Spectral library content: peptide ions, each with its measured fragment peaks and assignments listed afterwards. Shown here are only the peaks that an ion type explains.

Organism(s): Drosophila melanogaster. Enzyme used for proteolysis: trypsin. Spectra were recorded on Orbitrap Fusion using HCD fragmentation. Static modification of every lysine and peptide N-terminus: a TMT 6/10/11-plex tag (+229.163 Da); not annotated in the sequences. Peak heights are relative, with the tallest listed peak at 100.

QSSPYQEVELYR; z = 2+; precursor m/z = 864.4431
136.075=17 imm. Y
158.092=12 y1-17
175.119=62 y1
230.170=100 intact tag
321.155=23 y2-17
330.233=44 a1
338.181=14 y2
358.228=65 b1
389.181=20 internal-PYQ
417.264=18 a2
445.259=42 b2
451.265=44 y3
504.296=26 a3
514.281=15 b3-18
518.223=17 internal-PYQE
532.291=65 b3
580.307=10 y4
679.375=36 y5
792.407=39 b5
808.418=10 y6
855.930=19 parent-17^2
920.465=24 b6
936.475=12 y7
1049.507=55 b7
1148.575=16 b8
1196.591=66 y9
1277.617=28 b9
1283.622=23 y10
1370.654=56 y11
Estimated probability: 0.99